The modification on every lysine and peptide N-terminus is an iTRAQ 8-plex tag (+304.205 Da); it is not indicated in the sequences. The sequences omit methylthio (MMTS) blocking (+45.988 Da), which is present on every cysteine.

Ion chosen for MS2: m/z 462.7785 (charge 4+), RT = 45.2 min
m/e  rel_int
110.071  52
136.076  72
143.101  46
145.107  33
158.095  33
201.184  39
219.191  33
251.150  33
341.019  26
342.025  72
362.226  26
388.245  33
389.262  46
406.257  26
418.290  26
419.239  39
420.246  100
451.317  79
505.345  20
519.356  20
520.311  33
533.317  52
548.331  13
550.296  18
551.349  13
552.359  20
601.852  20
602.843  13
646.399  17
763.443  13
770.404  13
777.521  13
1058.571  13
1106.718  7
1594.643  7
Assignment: DLLYFDGLRK
Confidence in the match: 99%
Modified residues: only the fixed ones
Elemental formula: C72[13C]14H138N20[15N]2O22
Share of listed intensity explained: 39%
Source protein: Plakophilin-3 (PKP3, Q9Y446)
Taxon: Homo sapiens
Order not shown by the fragments: F5-D6, G7-R9
Marked peaks: y1 (451.317); y4 (777.521); y4++ (389.262); y6++ (520.311); y7++ (601.852); b1 (420.246); b2 (533.317); b3 (646.399); imm. Y (136.076)

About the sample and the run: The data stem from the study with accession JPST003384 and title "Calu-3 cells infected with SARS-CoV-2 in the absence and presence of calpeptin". Derived from Homo sapiens. The sample: strain: Calu-3; material: cells. Digestion: trypsin. Recorded on TripleTOF 5600.